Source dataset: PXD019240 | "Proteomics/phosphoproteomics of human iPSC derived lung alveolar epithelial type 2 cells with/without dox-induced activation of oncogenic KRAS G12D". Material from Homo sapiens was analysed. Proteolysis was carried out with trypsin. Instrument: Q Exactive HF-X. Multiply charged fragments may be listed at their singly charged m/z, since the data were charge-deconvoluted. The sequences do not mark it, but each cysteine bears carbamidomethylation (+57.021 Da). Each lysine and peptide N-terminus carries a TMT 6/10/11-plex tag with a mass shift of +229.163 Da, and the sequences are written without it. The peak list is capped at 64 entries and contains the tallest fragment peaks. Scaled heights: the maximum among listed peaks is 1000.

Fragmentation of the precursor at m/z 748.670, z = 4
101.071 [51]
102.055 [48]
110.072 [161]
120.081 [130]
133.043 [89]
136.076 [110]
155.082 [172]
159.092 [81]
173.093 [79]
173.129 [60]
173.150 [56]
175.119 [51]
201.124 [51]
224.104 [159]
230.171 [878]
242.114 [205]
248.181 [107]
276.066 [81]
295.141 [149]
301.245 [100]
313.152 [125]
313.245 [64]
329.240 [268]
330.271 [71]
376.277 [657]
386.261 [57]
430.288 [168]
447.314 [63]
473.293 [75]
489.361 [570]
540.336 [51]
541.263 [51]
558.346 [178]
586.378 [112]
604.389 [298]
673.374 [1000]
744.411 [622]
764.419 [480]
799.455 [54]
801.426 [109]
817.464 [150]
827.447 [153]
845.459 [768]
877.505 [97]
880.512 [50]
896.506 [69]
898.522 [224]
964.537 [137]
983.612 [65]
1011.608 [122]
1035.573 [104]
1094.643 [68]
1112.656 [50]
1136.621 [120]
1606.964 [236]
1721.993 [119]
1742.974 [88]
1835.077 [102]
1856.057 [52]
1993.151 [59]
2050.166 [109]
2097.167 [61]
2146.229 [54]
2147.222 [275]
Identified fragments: 376.28 is y1+ +K, 489.36 is y2+ +L, 604.39 is y3+ +D, 764.42 is y4+ +C, 877.51 is y5+ +L, 964.54 is y6+ +S, 1035.57 is y7+ +A, 1136.62 is y8+ +T, 1606.96 is y10+ +KI, 1721.99 is y11+ +D, 1835.08 is y12+ +L, 1993.15 is y14+ +SA, 2050.17 is y15+ +G, 2147.22 is y16+ +P, 329.24 is b1+ +V, 430.29 is b2+ +T, 558.35 is b3+ +Q, 673.37 is b4+ +D, 744.41 is b5+ +A, 845.46 is b6+ +T, 1742.97 is b13+, 1856.06 is b14+ +I, 586.38 is y3-H2O+, 540.34 is b3-H2O+, 827.45 is b6-H2O+, 2097.17 is b17-H2O+, 301.25 is a1+, 817.46 is a6+, 155.08 is internal-PG, 173.09 is internal-AT, 173.13 is internal-SL-CO, 201.12 is internal-SL, 224.10 is internal-PGS-H2O, 242.11 is internal-PGS, 276.07 is internal-CD, 313.15 is internal-PGSA, 473.29 is internal-DK, 541.26 is internal-PGSALD, 101.07 is imm. Q, 133.04 is imm. C(cam), 230.17 is intact tag
Putative IDs: {"VTQDATPGSALDKITASLCDLK": "firm"}
Calculated mass: 2990.6567 Da; Matched intensity: 82%; Backbone bonds with an ion: 20 of 21; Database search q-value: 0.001; Source protein: Hydroxymethylglutaryl-CoA synthase, cytoplasmic (HMGCS1, Q01581); Location: 388-409; Species: Homo sapiens; Residues the ladder does not order: S9-A10